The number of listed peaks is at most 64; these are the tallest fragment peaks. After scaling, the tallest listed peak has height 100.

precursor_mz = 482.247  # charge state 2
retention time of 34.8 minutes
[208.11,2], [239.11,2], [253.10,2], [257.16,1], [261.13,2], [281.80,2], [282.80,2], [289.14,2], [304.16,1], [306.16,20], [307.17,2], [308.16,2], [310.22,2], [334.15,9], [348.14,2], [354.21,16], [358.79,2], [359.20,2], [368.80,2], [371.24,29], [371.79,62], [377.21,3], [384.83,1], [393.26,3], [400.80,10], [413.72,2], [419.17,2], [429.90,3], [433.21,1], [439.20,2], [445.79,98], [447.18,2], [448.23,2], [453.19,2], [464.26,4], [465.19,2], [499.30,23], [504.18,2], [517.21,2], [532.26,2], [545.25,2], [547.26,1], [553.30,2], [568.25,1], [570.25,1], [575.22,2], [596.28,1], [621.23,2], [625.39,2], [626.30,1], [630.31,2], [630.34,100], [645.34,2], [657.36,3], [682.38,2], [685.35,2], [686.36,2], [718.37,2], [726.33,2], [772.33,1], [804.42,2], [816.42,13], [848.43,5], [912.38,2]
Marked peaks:
mz,ion
371.24,y3
499.30,y4
630.34,y5
816.42,y6
334.15,b2
465.19,b3
257.16,y2-NH3
354.21,y3-NH3
447.18,b3-H2O
306.16,a2
Candidates:
1. FWMQPVR (99%)
Molecular formula: C46H66N12O9S
Theoretical neutral mass: 962.4796 Da
Explained intensity: 44%
Bond coverage: 4 of 6
Source protein: DUF1491 domain-containing protein (CCNA_01118, A0A0H3C766)
Protein's organism: Caulobacter vibrioides
Observed mass: 962.479 Da
Order not shown by the fragments: P5-R7

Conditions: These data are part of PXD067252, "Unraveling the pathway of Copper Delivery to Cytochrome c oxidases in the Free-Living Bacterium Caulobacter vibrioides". The sample analysed here came from Caulobacter vibrioides NA1000. The sample: strain: NA1000; material: whole cells. Digested with trypsin. Data acquired on timsTOF Pro.